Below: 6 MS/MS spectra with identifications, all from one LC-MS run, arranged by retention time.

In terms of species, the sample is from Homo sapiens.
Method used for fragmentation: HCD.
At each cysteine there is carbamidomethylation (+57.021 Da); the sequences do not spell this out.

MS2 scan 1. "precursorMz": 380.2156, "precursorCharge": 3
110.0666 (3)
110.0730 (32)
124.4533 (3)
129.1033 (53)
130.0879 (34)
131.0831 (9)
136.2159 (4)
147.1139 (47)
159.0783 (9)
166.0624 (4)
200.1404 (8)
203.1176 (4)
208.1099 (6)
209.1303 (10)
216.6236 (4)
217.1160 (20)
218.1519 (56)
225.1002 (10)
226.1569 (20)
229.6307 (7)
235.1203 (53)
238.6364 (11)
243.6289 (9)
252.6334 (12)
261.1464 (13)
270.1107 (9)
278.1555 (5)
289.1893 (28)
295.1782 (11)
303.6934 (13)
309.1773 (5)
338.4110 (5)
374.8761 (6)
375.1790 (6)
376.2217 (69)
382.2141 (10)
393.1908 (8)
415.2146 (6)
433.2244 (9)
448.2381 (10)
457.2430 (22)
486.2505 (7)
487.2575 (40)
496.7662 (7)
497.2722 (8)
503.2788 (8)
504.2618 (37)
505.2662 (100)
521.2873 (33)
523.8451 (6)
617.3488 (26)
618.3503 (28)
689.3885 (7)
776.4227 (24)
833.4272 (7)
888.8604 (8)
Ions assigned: 505.2662 y5; 376.2217 y4; 218.1519 y2; 129.1033 y1-H2O; 235.1203 PH internal; 147.1139 y1; 487.2575 y5-H2O; 504.2618 b5-NH3; 130.0879 y1-NH3; 521.2873 b5; 110.0730 imm. H; 618.3503 y6; 289.1893 y3; 617.3488 b6-NH3; 776.4227 y8; 457.2430 y9^2; 217.1160 b4-NH3^2; 226.1569 b2; 261.1464 b5^2; 252.6334 b5-NH3^2; 448.2381 y9-H2O^2; 225.1002 HS internal; 209.1303 b2-NH3; 382.2141 b7^2; 131.0831 SA-CO internal; 433.2244 b4-NH3; 159.0783 SA internal; 503.2788 b5-H2O; 393.1908 PHSA internal; 497.2722 b10^2 M+1; 200.1404 y2-H2O; 689.3885 y7; 496.7662 b10^2; 833.4272 b8-NH3; 309.1773 b6-NH3^2; 216.6236 b4-H2O^2
Likeliest peptide: KPHSALESAAK
Confidence in the match: firm, 99%
Species: Homo sapiens
Observed mass: 1137.625 Da

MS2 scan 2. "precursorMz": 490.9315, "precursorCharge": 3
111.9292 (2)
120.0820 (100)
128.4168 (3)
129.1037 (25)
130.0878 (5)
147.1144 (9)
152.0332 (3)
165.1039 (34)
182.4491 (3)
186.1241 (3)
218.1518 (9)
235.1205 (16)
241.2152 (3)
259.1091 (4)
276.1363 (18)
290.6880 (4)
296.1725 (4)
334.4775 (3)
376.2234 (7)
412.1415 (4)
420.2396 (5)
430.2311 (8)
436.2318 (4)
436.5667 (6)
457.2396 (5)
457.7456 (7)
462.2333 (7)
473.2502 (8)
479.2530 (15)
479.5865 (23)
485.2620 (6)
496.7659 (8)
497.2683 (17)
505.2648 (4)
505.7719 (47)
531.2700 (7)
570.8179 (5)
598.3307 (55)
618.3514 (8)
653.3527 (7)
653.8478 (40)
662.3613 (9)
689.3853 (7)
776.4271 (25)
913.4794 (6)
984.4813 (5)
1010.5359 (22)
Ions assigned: 120.0820 imm. F; 598.3307 y12^2; 505.7719 y10^2; 653.8478 y13-NH3^2; 776.4271 y8; 129.1037 y1-H2O; 1010.5359 y10; 276.1363 b2; 235.1205 PH internal; 218.1518 y2; 662.3613 y13^2; 147.1144 y1; 618.3514 y6; 496.7659 y10-H2O^2; 653.3527 y13-H2O^2; 376.2234 y4; 689.3853 y7; 485.2620 parent-NH3^3; 913.4794 y9; 420.2396 GKPH internal; 457.2396 y9^2; 130.0878 y1-NH3; 505.2648 y5; 259.1091 b2-NH3; 186.1241 GK internal
Likeliest peptide: FQGKPHSALESAAK
Confidence in the match: firm, 99%
Species: Homo sapiens
Observed mass: 1469.773 Da

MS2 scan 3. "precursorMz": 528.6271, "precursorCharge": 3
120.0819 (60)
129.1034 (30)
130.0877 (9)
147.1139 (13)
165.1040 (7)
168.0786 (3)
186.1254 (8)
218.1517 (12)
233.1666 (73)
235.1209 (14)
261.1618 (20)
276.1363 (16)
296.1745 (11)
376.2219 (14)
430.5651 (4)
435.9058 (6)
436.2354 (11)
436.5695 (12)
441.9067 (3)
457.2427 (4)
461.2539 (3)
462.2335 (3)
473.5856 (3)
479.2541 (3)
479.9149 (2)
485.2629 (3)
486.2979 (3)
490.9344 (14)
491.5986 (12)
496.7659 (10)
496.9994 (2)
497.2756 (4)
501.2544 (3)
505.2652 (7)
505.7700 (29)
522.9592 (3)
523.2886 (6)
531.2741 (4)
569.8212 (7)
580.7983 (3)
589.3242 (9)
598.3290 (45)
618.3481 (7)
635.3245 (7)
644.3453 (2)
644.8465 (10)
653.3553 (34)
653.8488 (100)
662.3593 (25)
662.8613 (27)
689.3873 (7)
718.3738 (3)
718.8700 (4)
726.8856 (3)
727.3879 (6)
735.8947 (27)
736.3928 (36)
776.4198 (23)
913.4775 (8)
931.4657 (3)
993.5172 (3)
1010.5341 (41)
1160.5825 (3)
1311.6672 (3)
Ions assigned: 653.8488 y13-NH3^2; 233.1666 a2; 120.0819 imm. F; 598.3290 y12^2; 1010.5341 y10; 736.3928 y14^2 M+1; 653.3553 y13-H2O^2; 129.1034 y1-H2O; 505.7700 y10^2; 662.8613 y13^2 M+1; 735.8947 y14^2; 662.3593 y13^2; 776.4198 y8; 261.1618 b2; 276.1363 FQ internal; 376.2219 y4; 490.9344 y14^3; 235.1209 PH internal; 147.1139 y1; 218.1517 y2; 496.7659 y10-H2O^2; 130.0877 y1-NH3; 589.3242 y12-H2O^2; 186.1254 GK internal; 913.4775 y9; 569.8212 y11^2; 689.3873 y7; 618.3481 y6; 505.2652 y5; 727.3879 y14-NH3^2; 457.2427 y9^2; 461.2539 FQGK internal; 441.9067 y13^3; 726.8856 y14-H2O^2
Likeliest peptide: LFQGKPHSALESAAK
Confidence in the match: firm, 99%
Species: Homo sapiens
Observed mass: 1582.859 Da

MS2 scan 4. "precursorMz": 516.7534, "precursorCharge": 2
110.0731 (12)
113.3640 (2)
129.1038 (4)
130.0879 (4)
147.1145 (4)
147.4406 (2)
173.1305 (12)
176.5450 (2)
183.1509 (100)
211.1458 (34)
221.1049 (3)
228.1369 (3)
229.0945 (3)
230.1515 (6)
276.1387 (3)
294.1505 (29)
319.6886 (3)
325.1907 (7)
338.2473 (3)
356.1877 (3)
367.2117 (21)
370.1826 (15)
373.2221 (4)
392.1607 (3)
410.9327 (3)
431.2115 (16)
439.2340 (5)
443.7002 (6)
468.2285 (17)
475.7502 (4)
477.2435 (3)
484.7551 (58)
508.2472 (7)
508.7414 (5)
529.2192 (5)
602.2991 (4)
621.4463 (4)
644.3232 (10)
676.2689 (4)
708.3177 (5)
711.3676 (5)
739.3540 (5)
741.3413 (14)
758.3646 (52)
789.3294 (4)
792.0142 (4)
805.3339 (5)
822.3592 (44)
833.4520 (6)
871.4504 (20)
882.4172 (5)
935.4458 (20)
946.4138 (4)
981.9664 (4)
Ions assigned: 183.1509 a2; 484.7551 parent-CH4SO^2; 758.3646 y6-CH4SO; 822.3592 y6; 211.1458 b2; 294.1505 y2; 367.2117 y3-CH4SO; 871.4504 y7-CH4SO; 935.4458 y7; 468.2285 y7^2; 431.2115 y3; 370.1826 b6^2; 110.0731 imm. H; 644.3232 y5-CH4SO; 508.2472 parent-NH3^2; 325.1907 b3; 443.7002 b7^2; 230.1515 y2-CH4SO; 739.3540 b6; 708.3177 y5; 439.2340 b4; 529.2192 NNYH internal; 711.3676 a6; 805.3339 y6-NH3; 129.1038 y1-H2O; 147.1145 y1; 602.2991 b5; 130.0879 y1-NH3; 392.1607 NNY internal; 276.1387 y2-H2O; 229.0945 NN internal; 228.1369 LN internal
Likeliest peptide: PLNNYHM[Oxidation]K
Confidence in the match: firm, 99%
Observed mass: 1031.492 Da

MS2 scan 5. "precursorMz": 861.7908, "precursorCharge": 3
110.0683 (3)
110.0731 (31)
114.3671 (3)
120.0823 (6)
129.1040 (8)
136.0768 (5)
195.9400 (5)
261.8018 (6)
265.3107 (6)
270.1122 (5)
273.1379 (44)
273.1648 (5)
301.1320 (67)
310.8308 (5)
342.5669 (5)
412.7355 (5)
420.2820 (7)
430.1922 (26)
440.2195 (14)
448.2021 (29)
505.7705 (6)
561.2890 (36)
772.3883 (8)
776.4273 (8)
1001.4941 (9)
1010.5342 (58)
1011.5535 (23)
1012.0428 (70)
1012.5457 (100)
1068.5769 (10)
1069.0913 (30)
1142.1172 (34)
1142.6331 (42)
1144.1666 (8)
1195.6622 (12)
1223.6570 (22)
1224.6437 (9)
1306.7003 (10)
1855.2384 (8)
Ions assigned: 1012.5457 y19^2 M+1; 1012.0428 y19^2; 301.1320 b2; 1010.5342 y10; 273.1379 a2; 561.2890 b4; 1142.1172 y21^2; 110.0731 imm. H; 448.2021 b3; 430.1922 b3-H2O; 1223.6570 y22^2; 440.2195 PNLD internal; 1195.6622 y12; 1306.7003 y13-NH3; 1068.5769 y20^2; 129.1040 y1-H2O; 776.4273 y8; 772.3883 b6; 505.7705 y10^2; 120.0823 imm. F; 136.0768 imm. Y
Likeliest peptide: HYFLPNLDLFQGKPHSALESAAK
Confidence in the match: good, 90%
Species: Homo sapiens
Observed mass: 2582.351 Da

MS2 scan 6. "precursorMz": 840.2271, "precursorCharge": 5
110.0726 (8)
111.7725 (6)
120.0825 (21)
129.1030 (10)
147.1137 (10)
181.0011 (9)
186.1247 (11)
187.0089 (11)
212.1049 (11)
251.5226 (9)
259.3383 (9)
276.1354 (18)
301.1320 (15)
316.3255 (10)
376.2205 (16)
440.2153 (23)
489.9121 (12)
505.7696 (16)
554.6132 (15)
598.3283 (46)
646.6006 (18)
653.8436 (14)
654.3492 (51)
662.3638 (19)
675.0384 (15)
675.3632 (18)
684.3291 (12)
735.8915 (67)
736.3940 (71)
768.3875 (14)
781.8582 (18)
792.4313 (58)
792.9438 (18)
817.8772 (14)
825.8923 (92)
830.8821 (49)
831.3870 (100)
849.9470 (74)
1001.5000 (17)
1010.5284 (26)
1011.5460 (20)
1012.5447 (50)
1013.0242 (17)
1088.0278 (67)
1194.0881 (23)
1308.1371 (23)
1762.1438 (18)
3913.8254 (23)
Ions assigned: 849.9470 y16^2; 736.3940 y14^2 M+1; 1088.0278 b16^2; 735.8915 y14^2; 792.4313 y15^2; 598.3283 y12^2; 1010.5284 y10; 440.2153 PNLD internal; 120.0825 imm. F; 662.3638 y13^2; 1001.5000 b23^3; 505.7696 y10^2; 376.2205 y4; 653.8436 y13-NH3^2; 129.1030 y1-H2O; 147.1137 y1; 110.0726 imm. H
Likeliest peptide: [Acetyl]-QLISCLQCRRCPHYFLPNLDLFQGKPHSALESAAK
Confidence in the match: good, 90%
Species: Homo sapiens
Observed mass: 4196.099 Da